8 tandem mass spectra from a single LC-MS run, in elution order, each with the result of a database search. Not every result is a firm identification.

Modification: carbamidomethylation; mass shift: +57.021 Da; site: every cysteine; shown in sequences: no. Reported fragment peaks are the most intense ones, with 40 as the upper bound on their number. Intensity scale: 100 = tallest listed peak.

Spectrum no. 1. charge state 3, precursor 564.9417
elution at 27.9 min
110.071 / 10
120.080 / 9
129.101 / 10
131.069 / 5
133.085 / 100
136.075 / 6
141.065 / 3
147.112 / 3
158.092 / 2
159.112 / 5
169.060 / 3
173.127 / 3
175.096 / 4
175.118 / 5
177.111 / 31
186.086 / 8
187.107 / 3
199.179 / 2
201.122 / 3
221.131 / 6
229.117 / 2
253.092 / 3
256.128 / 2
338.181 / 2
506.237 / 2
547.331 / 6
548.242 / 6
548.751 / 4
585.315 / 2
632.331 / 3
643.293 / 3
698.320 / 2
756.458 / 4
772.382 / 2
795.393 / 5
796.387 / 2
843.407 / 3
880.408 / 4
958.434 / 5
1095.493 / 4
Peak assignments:
H immonium	110.071
a2	158.092
b2-NH3	169.060
y1	175.118
b2	186.086
y4	506.237
y5	643.293
y7	843.407
y8	958.434
y9	1095.493
Top candidate: ANLDAIHDTVHEMAR
Confidence: 0.98
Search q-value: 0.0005

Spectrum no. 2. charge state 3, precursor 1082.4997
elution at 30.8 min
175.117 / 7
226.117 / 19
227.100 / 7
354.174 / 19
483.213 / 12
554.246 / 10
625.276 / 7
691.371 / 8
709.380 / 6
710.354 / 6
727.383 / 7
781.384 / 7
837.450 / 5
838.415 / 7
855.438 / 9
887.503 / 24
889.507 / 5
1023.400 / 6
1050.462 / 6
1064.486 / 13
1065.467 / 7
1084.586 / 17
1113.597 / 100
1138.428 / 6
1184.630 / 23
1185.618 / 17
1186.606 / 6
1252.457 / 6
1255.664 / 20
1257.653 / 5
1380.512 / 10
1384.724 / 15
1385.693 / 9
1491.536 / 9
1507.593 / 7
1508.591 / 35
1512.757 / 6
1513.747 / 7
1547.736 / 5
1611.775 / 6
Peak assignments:
y1	175.117
int(QP)	226.117
int(PE)	227.100
int(QQP)	354.174
int(PQQE)	483.213
y5	691.371
y7	887.503
b9	1023.400
y9	1113.597
b10	1138.428
y10	1184.630
b11	1252.457
y11	1255.664
b12	1380.512
y12	1384.724
b13-NH3	1491.536
b13	1508.591
y13	1512.757
Top candidate: AENEN(deam)AQHQDNQQPQQEAAPEPVFQLQR
Confidence: 0.40
Also possible: AEN(deam)ENAQHQDNQQPQQEAAPEPVFQLQR (prob. 0.35); AENENAQ(deam)HQDNQQPQQEAAPEPVFQLQR (prob. 0.05); AENENAQHQ(deam)DNQQPQQEAAPEPVFQLQR (prob. 0.05)

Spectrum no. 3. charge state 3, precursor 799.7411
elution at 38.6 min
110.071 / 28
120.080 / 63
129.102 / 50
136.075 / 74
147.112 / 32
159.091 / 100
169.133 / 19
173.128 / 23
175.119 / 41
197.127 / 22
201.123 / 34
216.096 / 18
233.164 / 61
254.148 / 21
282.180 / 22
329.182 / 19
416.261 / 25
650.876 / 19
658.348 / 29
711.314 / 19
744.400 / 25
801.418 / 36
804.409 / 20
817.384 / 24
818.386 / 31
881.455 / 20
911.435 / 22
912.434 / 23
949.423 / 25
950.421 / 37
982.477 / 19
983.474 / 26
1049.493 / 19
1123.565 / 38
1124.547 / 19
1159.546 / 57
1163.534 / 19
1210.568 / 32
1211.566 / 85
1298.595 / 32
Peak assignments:
H immonium	110.071
F immonium	120.080
W immonium	159.091
y1	175.119
a2	233.164
int(NTL)	329.182
y3	416.261
y7	744.400
y15 2+	804.409
y8	881.455
b18-H2O 2+	982.477
y10	1123.565
Top candidate: FIWNTQGNTLVNQHGGVN(deam)QIR
Confidence: 0.85
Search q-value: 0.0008

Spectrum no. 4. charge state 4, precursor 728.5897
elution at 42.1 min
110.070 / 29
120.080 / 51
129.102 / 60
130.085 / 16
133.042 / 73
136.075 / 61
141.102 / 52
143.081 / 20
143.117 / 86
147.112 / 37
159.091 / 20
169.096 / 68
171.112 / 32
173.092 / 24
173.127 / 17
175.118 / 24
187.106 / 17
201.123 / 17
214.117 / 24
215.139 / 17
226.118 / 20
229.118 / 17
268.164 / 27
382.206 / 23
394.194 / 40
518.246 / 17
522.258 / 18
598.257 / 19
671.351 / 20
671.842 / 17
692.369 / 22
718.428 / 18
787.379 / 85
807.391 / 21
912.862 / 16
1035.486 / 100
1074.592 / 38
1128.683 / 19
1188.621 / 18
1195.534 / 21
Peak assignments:
H immonium	110.070
F immonium	120.080
y1-H2O	129.102
y1-NH3	130.085
Y immonium	136.075
a2	143.117
y1	147.112
b2	171.112
b3	268.164
y7 2+	394.194
y7	787.379
b23-H2O 2+	1195.534
Top candidate: GIPAFSIYGHDVQDADDTSIPADVEEK plus a sodium ion in place of a proton (+21.982 Da), site not determined
Confidence: 0.40

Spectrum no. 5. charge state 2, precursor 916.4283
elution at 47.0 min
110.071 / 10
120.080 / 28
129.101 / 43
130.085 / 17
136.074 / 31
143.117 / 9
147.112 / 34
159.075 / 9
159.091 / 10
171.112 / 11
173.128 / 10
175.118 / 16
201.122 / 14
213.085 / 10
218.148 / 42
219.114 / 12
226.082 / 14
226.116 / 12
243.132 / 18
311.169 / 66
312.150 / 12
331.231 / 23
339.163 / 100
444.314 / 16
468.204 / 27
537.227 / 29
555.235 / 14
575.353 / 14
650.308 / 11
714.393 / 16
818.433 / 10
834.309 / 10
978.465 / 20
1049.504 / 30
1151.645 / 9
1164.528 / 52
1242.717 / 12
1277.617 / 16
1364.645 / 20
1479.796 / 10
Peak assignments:
y1-H2O	129.101
y1-NH3	130.085
int(GL-CO)	143.117
y1	147.112
int(GL)	171.112
y2-NH3	201.122
y2	218.148
b3	226.082
int(LE)	243.132
a4	311.169
y3	331.231
b4	339.163
y4	444.314
b5	468.204
b6-H2O	537.227
b6	555.235
y5	575.353
b7-H2O	650.308
y7	818.433
y8	978.465
y9	1049.504
y10	1164.528
y11	1277.617
y12	1364.645
Top candidate: AN(-nh3)GLESLDACNEMLLAK
Confidence: 0.70

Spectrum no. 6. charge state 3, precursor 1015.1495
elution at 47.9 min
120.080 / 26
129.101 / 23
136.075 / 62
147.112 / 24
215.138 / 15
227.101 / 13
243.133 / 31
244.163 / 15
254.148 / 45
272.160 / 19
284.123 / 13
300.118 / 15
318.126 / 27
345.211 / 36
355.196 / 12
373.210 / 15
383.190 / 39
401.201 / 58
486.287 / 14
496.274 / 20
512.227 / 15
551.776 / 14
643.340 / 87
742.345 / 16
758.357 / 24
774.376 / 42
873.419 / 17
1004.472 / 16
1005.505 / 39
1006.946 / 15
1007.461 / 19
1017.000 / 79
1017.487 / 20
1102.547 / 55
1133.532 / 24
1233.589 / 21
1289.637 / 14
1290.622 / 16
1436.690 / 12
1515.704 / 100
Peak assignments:
y1-H2O	129.101
y1	147.112
b3-H2O	300.118
b3	318.126
y10 2+	551.776
y9	1005.505
y18 2+	1006.946
y10	1102.547
y11	1233.589
Top candidate: TTDVTGTIELPEGVEM(ox)VMPGDNIQMTVK with a sodium ion in place of a proton (+21.982 Da); the site is not settled
Confidence: 0.35

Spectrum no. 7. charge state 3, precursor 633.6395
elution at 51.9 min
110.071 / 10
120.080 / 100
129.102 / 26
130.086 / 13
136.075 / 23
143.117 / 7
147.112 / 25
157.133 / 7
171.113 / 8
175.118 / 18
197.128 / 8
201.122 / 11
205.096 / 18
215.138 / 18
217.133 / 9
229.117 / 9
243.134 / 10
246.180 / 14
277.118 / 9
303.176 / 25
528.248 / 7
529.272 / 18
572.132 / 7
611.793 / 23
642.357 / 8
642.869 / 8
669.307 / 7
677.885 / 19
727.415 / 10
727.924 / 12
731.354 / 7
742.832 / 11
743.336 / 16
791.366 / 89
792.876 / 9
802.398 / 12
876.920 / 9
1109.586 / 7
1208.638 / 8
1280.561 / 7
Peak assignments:
F immonium	120.080
int(GI-CO)	143.117
int(GI)	171.113
y1	175.118
b2	205.096
y2	303.176
y4	529.272
y10 2+	611.793
y5	642.357
y11 2+	669.307
y13 2+	791.366
Top candidate: FGIPFDFGPQEIPEQR plus a sodium ion in place of a proton (+21.982 Da), site not determined
Confidence: 0.90

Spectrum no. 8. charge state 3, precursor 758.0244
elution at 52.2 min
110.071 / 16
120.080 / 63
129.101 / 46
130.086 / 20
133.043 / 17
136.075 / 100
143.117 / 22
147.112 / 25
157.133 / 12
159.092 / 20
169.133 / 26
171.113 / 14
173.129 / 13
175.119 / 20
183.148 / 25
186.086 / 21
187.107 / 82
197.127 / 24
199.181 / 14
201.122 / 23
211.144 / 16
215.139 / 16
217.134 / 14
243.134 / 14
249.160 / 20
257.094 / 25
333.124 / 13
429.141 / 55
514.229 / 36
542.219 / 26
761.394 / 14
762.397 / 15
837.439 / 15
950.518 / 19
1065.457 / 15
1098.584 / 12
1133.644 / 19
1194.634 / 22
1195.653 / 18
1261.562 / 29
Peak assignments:
F immonium	120.080
y1-H2O	129.101
y1-NH3	130.086
C(cam) immonium	133.043
y1	147.112
b2	186.086
b3	333.124
y7	837.439
y8	950.518
y10	1194.634
Top candidate: GQM(ox)VN(deam)GICSNPFLEEAFLTK
Confidence: 0.65
Also possible: GQM(ox)VNGICSN(deam)PFLEEAFLTK (prob. 0.10)

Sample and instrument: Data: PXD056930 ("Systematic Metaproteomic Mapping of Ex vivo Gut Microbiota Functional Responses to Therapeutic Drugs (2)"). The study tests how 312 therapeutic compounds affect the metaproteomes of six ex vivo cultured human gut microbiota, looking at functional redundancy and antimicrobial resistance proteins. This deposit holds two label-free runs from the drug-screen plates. Experimental condition: organism: human gut metagenome; material: feces (ex vivo cultured gut microbiota). Digested with trypsin. Acquisition: HCD on Orbitrap Exploris 480.